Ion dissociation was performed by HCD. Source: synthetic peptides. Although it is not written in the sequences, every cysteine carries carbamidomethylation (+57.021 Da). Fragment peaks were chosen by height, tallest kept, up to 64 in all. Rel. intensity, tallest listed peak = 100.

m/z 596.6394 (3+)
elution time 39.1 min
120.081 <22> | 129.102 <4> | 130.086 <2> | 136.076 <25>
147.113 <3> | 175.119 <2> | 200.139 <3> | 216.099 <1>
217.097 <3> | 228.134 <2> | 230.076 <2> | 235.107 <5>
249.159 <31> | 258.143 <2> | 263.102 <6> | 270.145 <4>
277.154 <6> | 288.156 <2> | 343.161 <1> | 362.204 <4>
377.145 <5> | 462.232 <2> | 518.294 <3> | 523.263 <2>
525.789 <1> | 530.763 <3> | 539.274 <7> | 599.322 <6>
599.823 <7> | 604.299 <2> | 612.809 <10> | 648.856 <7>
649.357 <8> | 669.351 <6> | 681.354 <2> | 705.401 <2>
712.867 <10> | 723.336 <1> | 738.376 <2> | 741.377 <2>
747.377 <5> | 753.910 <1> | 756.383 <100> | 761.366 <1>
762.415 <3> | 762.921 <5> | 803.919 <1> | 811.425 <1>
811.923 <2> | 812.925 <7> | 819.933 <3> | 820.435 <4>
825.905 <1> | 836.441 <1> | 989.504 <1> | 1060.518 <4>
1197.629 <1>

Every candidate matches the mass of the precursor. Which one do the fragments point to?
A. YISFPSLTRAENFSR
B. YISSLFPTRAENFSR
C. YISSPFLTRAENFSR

Result: B, YISSLFPTRAENFSR.

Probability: 99%
Peak assignments: 175.119 y1 +R | 523.263 y4 +NFS | 723.336 y6 +AE | 539.274 y9++ +PTR | 612.809 y10++ +F | 669.351 y11++ +L | 712.867 y12++ +S | 756.383 y13++ +S | 812.925 y14++ +I | 277.154 b2 +YI | 1060.518 y9-NH3 | 530.763 y9-NH3++ | 604.299 y10-NH3++ | 747.377 y13-H2O++ | 803.919 y14-H2O++ | 249.159 a2 | 217.097 internal FS-H2O | 235.107 internal FS | 270.145 internal ISS-H2O | 288.156 internal ISS | 120.081 immonium F | 136.076 immonium Y